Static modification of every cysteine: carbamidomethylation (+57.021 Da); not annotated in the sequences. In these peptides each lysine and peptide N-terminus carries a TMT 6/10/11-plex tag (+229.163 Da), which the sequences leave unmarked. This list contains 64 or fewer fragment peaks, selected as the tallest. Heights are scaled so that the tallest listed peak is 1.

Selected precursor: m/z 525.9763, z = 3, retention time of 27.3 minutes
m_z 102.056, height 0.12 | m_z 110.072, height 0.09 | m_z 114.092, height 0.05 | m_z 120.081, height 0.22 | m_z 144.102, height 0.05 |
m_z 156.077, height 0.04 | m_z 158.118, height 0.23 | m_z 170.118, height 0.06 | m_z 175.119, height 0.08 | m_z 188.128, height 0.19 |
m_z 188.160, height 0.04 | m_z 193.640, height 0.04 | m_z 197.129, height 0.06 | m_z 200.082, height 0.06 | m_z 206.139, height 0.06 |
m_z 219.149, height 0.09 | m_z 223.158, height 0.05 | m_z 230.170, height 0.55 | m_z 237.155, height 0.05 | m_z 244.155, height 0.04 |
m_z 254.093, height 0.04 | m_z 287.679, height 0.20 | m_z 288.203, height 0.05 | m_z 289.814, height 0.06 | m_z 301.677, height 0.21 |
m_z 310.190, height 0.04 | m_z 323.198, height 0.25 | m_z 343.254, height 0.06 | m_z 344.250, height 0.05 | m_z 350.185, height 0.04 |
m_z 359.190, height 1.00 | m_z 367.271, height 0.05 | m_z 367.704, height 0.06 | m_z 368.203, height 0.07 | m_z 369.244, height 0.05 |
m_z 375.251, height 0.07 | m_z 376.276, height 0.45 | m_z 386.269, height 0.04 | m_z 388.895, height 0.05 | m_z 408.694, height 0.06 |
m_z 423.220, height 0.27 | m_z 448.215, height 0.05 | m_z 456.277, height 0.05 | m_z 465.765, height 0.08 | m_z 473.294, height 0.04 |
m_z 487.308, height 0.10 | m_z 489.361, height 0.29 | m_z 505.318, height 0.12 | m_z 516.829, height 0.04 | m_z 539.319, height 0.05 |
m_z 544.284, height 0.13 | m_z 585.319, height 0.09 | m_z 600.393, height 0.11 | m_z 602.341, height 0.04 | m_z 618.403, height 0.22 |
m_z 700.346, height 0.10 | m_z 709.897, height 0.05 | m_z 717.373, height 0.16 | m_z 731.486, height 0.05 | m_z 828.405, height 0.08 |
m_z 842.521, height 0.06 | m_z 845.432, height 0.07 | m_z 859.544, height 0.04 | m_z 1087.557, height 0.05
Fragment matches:
376.28: y1 +K
489.36: y2 +L
618.40: y3 +E
731.49: y4 +I
859.54: y5 +Q
386.27: b1 +R
193.64: b1(2+)
237.16: b2(2+) +S
602.34: b3 +E
301.68: b3(2+)
717.37: b4 +D
359.19: b4(2+)
845.43: b5 +Q
423.22: b5(2+)
1087.56: b7 +IE
544.28: b7(2+)
600.39: y3-H2O
842.52: y5-NH3
456.28: b2-NH3
585.32: b3-NH3
700.35: b4-NH3
350.19: b4-H2O(2+)
828.41: b5-NH3
102.06: immonium E
230.17: tag ion
Candidates: {"RSEDQIELK": "99%"}
Mods: only the fixed ones; Molecular formula: C62[13C]8H120N16[15N]2O22; Monoisotopic mass: 1574.9034 Da; Backbone bonds with an ion: 8 of 8; Species: Mus musculus

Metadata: The sample analysed here came from Mus musculus. Proteins were proteolysed with trypsin. Measured on Q Exactive (HCD).